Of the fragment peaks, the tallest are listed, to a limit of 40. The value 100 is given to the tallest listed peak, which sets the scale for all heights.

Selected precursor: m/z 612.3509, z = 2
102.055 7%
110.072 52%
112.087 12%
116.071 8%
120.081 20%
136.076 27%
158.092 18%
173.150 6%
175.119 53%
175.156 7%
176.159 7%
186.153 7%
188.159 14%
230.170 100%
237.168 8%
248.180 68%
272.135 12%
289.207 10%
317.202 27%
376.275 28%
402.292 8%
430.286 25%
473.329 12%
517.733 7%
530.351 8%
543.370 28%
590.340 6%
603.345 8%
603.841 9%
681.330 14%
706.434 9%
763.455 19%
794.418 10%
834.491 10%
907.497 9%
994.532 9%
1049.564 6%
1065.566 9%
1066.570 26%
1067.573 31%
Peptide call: [TMT6plex]-TLVYGATNR, probability 0.65 / [TMT6plex]-TVLYGATNR, probability 0.05 / something unlisted, probability 0.30
Annotated peaks, taking the likeliest candidate: y1 175.12; y6 681.33; b3 543.37; b4 706.43; b5 763.46; b6 834.49; y1-NH3 158.09; y2-NH3 272.14; p-H2O²⁺ 603.35; p-NH3²⁺ 603.84; Imm-R-NH3 112.09; Imm-Y 136.08; whole tag 230.17

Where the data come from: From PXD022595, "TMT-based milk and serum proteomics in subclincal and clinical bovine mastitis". organism=Bos taurus. Sample details: material: serum. Protease used: trypsin. The instrument in this experiment was Q Exactive.